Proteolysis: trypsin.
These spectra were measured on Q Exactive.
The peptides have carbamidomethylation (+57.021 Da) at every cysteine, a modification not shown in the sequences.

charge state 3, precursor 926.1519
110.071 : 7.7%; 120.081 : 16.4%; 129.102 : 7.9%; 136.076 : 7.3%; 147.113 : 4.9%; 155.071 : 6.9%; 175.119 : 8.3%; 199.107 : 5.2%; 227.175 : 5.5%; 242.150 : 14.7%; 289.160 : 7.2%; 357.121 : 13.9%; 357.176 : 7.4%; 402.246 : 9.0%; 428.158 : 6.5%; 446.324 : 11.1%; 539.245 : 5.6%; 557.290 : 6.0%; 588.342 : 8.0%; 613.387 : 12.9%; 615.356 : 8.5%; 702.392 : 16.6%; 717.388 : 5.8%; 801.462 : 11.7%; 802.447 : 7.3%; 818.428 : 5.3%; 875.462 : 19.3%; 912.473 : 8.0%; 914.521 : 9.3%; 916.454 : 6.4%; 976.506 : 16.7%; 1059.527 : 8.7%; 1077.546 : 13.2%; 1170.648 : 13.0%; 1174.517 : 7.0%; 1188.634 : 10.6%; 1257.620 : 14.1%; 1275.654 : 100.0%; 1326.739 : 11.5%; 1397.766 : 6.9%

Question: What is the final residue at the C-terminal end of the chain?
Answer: Arginine, written R.

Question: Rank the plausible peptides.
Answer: IQLSDLQNFLSEIPTTTGTESVVQR
Match confidence: 0.99

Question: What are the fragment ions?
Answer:
120.081: immonium F
175.119: y1
199.107: PT internal
242.150: b2
357.176: DLQ internal
402.246: y3
557.290: b5
588.342: y5
717.388: y6
818.428: y7
875.462: y8
912.473: b8
976.506: y9
1059.527: b9
1077.546: y10
1257.620: y12-H2O
1275.654: y12

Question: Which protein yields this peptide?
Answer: Proteasomal ubiquitin receptor ADRM1 homolog (413299, A0A7M7TFG4), residues 245 to 269.

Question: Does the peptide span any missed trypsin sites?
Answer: None present.

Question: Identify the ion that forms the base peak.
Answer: The m/z 1275.654 peak is y12, meaning the last 12 residues (PTTTGTESVVQR), charge 1+.